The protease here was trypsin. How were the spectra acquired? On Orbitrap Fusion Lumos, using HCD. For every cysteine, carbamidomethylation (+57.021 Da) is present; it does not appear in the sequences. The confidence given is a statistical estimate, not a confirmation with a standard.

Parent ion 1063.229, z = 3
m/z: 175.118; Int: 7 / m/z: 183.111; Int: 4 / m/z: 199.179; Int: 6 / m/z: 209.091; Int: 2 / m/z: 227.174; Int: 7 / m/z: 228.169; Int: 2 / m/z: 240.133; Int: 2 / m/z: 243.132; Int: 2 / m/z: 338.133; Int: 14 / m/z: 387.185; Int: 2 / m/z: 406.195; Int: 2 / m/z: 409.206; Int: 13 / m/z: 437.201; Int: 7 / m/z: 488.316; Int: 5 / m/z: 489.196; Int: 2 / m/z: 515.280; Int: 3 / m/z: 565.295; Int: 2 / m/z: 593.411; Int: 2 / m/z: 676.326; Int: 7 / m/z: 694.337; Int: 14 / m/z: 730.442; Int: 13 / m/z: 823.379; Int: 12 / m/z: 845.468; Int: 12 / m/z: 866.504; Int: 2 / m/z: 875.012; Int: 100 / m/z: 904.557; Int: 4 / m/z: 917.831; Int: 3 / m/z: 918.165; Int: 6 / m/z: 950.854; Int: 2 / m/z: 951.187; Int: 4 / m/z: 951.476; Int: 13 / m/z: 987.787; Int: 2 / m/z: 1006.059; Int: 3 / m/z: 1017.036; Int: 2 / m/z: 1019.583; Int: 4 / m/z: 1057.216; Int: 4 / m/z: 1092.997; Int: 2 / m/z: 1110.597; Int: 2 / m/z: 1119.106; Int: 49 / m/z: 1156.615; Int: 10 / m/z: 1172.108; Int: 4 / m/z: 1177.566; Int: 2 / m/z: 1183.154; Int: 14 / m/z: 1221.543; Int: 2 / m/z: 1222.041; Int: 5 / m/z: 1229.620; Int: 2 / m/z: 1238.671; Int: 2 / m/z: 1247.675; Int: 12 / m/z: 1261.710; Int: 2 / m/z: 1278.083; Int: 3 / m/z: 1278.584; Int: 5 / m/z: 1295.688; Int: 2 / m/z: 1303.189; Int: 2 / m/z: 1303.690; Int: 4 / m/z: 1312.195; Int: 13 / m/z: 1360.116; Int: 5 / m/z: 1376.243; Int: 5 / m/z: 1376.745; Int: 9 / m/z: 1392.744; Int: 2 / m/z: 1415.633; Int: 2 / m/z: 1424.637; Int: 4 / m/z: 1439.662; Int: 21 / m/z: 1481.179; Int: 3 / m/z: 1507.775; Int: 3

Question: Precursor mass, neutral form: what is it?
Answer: The value is 3186.665 Da, the product of (m/z − 1.00728) and 3.

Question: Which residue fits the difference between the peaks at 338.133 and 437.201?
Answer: That is a gap of 99.068, so it matches valine (V) (residue mass 99.068).

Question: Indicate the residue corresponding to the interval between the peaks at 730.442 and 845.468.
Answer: The spacing comes out at 115.026. That corresponds to aspartate (D), residue mass 115.027.

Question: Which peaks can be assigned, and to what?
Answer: 175.118 -> y1; 199.179 -> internal IL-CO; 209.091 -> b2; 227.174 -> internal IL; 228.169 -> internal VK; 243.132 -> internal LE; 338.133 -> b3; 387.185 -> internal KEE; 409.206 -> a4; 437.201 -> b4; 488.316 -> y4; 489.196 -> internal PEFD; 515.280 -> internal KEEK; 565.295 -> b5; 593.411 -> internal PILLR; 676.326 -> b6-H2O; 694.337 -> b6; 730.442 -> y6; 823.379 -> b7; 845.468 -> y7; 866.504 -> y15-NH3(2+); 875.012 -> y15(2+); 950.854 -> y24(3+); 951.187 -> y24(3+) M+1; 951.476 -> b8; 1006.059 -> y17(2+); 1057.216 -> precursor-H2O(3+); 1110.597 -> y19-NH3(2+); 1119.106 -> y19(2+); 1156.615 -> y10; 1172.108 -> b20(2+); 1177.566 -> b10; 1183.154 -> y20(2+); 1229.620 -> b21(2+); 1238.671 -> y21-H2O(2+); 1247.675 -> y21(2+); 1295.688 -> y11-NH3; 1303.189 -> y22-H2O(2+); 1303.690 -> y22-NH3(2+); 1312.195 -> y22(2+); 1376.243 -> y23(2+); 1376.745 -> y23(2+) M+1; 1439.662 -> b12

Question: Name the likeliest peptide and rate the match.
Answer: (-17.03)-QPEVKEEKPEFDPILLRPVDDLELTVR, high